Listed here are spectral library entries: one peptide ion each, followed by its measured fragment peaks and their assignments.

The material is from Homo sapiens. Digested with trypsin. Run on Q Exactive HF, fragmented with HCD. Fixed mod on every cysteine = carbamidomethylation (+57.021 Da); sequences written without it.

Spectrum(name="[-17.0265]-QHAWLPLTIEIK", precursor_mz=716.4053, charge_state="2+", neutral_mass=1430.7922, peakList=[(120.081, 8.07), (129.102, 10.50, "y1-H2O"), (130.065, 4.15), (130.086, 7.71, "y1-NH3"), (136.076, 9.58), (147.113, 11.58, "y1"), (159.091, 4.80, "immonium W"), (175.119, 4.34), (176.082, 2.58), (183.149, 2.34, "int(LP-CO)"), (185.165, 3.63), (187.144, 3.27, "int(LT-CO)"), (211.144, 3.66, "int(LP)"), (214.118, 2.85), (215.139, 4.16, "int(LT)"), (221.103, 25.02, "a2"), (237.099, 2.72), (243.134, 2.81, "int(IE)"), (249.098, 90.92, "b2"), (258.124, 3.81, "int(AW)"), (260.197, 12.94, "y2"), (266.124, 3.00), (272.176, 3.74), (283.140, 2.36), (292.140, 9.44, "a3"), (294.181, 7.14, "int(PLT-H2O)"), (304.019, 5.80), (312.192, 9.76, "int(PLT)"), (320.135, 100.00, "b3"), (330.182, 2.16), (344.182, 5.78, "int(TIE)"), (371.229, 7.85, "y3-H2O"), (377.157, 6.73), (389.157, 2.70), (389.183, 2.39), (389.239, 6.99, "y3"), (397.281, 2.16), (407.264, 6.38), (425.276, 7.07, "int(LPLT)"), (460.208, 2.12), (478.219, 52.39, "a4"), (490.240, 3.75), (502.241, 2.31), (502.322, 7.65, "y4"), (503.291, 2.82), (506.214, 72.90, "b4"), (526.324, 3.69), (536.307, 6.54), (554.318, 27.32, "int(PLTIE)"), (591.304, 6.52, "a5"), (603.371, 9.88, "y5"), (616.376, 2.36), (619.298, 35.55, "b5"), (639.406, 2.52), (649.392, 3.88), (667.402, 15.42, "int(PLTIEI)"), (707.403, 2.78, "parent-H2O++"), (795.497, 2.42, "y7-H2O"), (813.417, 2.24), (813.507, 93.60, "y7"), (912.470, 4.58, "b8-H2O"), (926.591, 30.76, "y8"), (1112.671, 15.67, "y9"), (1183.707, 9.23, "y10")])
Confidence: very strong, 99%

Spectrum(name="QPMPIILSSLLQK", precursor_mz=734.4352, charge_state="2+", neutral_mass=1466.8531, peakList=[(120.081, 18.27), (129.102, 25.12, "y1-H2O"), (130.086, 15.66, "y1-NH3"), (136.076, 8.99), (147.113, 27.81, "y1"), (181.097, 12.24), (183.149, 75.39, "int(PI-CO)"), (185.165, 9.58), (199.181, 6.54, "int(II-CO)"), (201.105, 6.38), (208.108, 46.41, "b2-H2O"), (209.092, 19.01, "b2-NH3"), (210.025, 13.82), (211.144, 35.62, "int(PI)"), (226.119, 14.81, "b2"), (227.175, 6.96, "int(II)"), (233.165, 5.71), (239.150, 6.98), (240.134, 9.24), (242.150, 9.95, "int(LQ)"), (257.161, 19.47, "y2-H2O"), (258.145, 32.30, "y2-NH3"), (270.145, 5.47), (275.171, 25.54, "y2"), (304.016, 9.38), (314.189, 34.16), (324.228, 18.65, "int(PII)"), (339.149, 7.81, "b3-H2O"), (340.132, 36.84, "b3-NH3"), (342.185, 12.71, "int(MPI)"), (357.158, 26.98, "b3"), (380.171, 11.08), (381.175, 14.00), (388.230, 5.51), (388.256, 21.15, "y3"), (401.239, 8.91, "int(ILSS)"), (409.190, 18.26), (437.187, 15.11, "b4-NH3"), (437.313, 7.80, "int(PIIL)"), (466.257, 5.43), (501.339, 6.42, "y4"), (514.322, 8.67), (522.274, 53.42), (550.269, 37.82, "b5-NH3"), (556.357, 22.58, "y10++"), (588.371, 14.78, "y5"), (662.368, 6.63, "b6-H2O"), (663.362, 8.11), (675.403, 49.19, "y6"), (691.302, 7.14), (706.449, 5.50), (716.914, 6.12), (725.429, 100.00, "parent-H2O++"), (788.487, 76.22, "y7"), (899.500, 9.23), (901.572, 80.96, "y8"), (931.504, 6.65), (949.517, 14.58, "b9-H2O"), (1014.655, 13.84, "y9"), (1062.600, 30.71, "b10-H2O"), (1111.707, 44.56, "y10"), (1175.684, 28.17, "b11-H2O"), (1242.748, 14.71, "y11"), (1303.748, 11.05, "b12-H2O")])
Confidence: very strong, 99%